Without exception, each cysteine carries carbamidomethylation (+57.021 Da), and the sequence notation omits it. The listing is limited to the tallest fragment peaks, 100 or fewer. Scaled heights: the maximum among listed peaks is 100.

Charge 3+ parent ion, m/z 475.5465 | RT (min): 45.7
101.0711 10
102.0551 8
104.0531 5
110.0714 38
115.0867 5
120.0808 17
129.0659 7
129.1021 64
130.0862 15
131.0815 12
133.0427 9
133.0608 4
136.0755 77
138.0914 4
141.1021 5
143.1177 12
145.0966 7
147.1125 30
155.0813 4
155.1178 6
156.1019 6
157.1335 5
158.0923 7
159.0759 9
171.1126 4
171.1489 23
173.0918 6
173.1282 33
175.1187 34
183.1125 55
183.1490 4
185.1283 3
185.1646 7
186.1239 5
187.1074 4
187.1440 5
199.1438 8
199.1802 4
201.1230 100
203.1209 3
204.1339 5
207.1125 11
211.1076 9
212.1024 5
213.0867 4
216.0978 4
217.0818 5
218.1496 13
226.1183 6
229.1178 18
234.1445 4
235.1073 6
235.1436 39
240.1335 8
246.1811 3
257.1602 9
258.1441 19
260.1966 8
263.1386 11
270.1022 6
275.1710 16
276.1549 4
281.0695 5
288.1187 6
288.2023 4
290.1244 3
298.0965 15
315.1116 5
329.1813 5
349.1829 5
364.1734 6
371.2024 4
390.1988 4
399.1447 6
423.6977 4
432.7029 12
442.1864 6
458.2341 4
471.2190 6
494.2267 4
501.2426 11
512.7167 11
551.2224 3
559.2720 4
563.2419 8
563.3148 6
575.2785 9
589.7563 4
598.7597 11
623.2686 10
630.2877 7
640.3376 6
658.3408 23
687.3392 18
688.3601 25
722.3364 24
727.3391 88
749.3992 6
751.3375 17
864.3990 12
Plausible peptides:
  EVATCHPEYYR [0.99]
Mods: only the fixed ones | Calculated mass: 1423.6190 Da | Precursor mass error: -1.0 ppm | Precursor neutral mass: 1423.618 Da
Peaks accounted for: 102.0551 is a1, 110.0714 is imm(H), 133.0427 is imm(C(cam)), 136.0755 is imm(Y), 158.0923 is y1-NH3, 175.1187 is y1, 201.1230 is a2, 211.1076 is b2-H2O, 229.1178 is b2, 364.1734 is y5++, 399.1447 is internal TCH, 423.6977 is y6-H2O++, 432.7029 is y6++, 501.2426 is y3, 512.7167 is y7++, 563.2419 is y8++, 589.7563 is y9-H2O++, 598.7597 is y9++, 630.2877 is y4, 727.3391 is y5, 864.3990 is y6

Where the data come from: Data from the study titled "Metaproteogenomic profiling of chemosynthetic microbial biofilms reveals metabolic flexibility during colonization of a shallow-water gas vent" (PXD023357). Experimental condition: organism: microbial mat metagenome (Epsilon- and Gammaproteobacteria); material: filamentous microbial biofilm; setting: shallow-water marine gas vent, about 3 m depth; extract: total protein, Laemmli buffer and urea, in-gel trypsin digest; method: label-free nanoLC-MS/MS, C18, Q Exactive HF, data-dependent acquisition. The protein sample was treated with trypsin for digestion.